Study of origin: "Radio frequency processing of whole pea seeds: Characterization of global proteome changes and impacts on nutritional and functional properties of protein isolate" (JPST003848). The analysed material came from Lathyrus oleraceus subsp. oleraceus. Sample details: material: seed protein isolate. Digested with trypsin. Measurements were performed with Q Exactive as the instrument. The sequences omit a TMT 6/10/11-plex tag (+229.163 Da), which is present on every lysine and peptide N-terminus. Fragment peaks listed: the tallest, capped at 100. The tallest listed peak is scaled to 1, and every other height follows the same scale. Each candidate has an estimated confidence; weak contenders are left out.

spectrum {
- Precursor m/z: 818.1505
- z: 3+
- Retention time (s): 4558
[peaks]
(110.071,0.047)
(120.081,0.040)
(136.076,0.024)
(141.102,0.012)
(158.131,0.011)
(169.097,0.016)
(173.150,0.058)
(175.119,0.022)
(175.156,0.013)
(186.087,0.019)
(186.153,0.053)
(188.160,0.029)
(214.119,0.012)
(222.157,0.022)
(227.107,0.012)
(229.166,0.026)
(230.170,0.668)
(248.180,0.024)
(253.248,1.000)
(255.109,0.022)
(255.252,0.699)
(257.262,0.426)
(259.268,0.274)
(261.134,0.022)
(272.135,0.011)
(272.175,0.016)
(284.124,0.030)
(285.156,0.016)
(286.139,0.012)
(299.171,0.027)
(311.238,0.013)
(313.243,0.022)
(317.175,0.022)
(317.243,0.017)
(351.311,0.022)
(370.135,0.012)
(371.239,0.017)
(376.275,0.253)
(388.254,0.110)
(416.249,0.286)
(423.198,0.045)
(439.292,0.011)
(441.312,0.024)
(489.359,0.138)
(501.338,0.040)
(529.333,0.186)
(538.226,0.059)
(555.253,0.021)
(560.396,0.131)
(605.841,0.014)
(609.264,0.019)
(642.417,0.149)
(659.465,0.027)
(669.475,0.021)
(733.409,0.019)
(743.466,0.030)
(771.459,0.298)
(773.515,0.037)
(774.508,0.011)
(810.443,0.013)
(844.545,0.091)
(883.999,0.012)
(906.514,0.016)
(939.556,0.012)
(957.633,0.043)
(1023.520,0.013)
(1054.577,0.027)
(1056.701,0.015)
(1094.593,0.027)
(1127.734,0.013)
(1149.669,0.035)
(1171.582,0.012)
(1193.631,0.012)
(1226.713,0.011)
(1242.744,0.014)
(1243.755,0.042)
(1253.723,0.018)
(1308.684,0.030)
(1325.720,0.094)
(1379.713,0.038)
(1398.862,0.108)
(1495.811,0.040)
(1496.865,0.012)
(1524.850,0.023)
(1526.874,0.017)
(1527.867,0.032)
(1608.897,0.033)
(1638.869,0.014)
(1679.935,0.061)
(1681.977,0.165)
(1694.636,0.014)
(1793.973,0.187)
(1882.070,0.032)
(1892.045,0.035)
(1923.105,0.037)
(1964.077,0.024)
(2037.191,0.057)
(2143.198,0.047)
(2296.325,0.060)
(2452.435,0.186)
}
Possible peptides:
1. WILEPADRDAVLANVALK	99%
Modifications: only the fixed ones
Calculated monoisotopic mass: 2451.4255 Da
Intensity explained: 48%
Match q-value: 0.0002
Species: Pisum sativum
Order not fixed by the main ion series: P5-A6
Peak identities: [(230.17, "intact tag"), (771.46, "b4"), (416.25, "b1"), (376.28, "y1"), (1793.97, "b14"), (529.33, "b2"), (2452.44, "prec"), (1681.98, "y14"), (642.42, "b3"), (489.36, "y2"), (560.40, "y3"), (388.25, "a1"), (1398.86, "y11"), (844.55, "y6"), (1679.94, "b13"), (2037.19, "y17"), (957.63, "y7"), (1495.81, "b11"), (501.34, "a2"), (1379.71, "b10-NH3"), (773.52, "y5"), (1608.90, "b12"), (743.47, "a4"), (1308.68, "b9-NH3"), (284.12, "PAD internal"), (1054.58, "b7"), (299.17, "LAN internal"), (659.47, "y4"), (1964.08, "b16"), (555.25, "PADRD internal"), (285.16, "ANV internal"), (1056.70, "y8"), (605.84, "b8++"), (1127.73, "y9"), (939.56, "b6"), (286.14, "DAV internal"), (1496.87, "y12-NH3"), (1226.71, "prec++")]